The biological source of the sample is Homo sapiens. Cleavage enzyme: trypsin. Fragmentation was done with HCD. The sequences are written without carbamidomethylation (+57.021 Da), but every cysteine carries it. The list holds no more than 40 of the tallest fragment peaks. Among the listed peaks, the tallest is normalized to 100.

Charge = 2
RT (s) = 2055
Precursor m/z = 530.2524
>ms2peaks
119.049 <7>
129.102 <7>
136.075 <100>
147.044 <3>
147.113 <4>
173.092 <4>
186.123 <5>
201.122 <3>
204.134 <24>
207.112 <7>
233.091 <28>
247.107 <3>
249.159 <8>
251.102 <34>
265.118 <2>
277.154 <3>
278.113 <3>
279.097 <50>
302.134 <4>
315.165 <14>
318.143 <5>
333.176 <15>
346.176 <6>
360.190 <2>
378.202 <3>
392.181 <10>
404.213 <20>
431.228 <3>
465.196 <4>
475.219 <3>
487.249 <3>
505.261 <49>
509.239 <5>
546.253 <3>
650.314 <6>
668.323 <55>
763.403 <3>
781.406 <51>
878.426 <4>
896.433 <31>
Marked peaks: 129.102 (y1-H2O), 136.075 (Imm-Y), 147.113 (y1), 173.092 (internal TA), 186.123 (y2-H2O), 204.134 (y2), 247.107 (internal YT-H2O), 249.159 (internal LY-CO), 251.102 (a2), 265.118 (internal YT), 277.154 (internal LY), 279.097 (b2), 302.134 (internal TAE), 315.165 (y3-H2O), 333.176 (y3), 360.190 (internal LYT-H2O), 378.202 (internal LYT), 392.181 (b3), 404.213 (y4), 465.196 (internal YTAE), 487.249 (y5-H2O), 505.261 (y5), 650.314 (y6-H2O), 668.323 (y6), 763.403 (y7-H2O), 781.406 (y7), 878.426 (y8-H2O), 896.433 (y8)
Match: YN[Deamidated]LYTAEGK
Estimated confidence: confident
Runners-up: none in contention
Modifications: deamidation on N2
Theoretical neutral mass: 1058.4920 Da
Bond coverage: 8 of 8
Protein match: Activating signal cointegrator 1 complex subunit 1 (ASCC1, Q8N9N2)
Residues: 323-331
Species: Homo sapiens
Residues the ladder does not order: none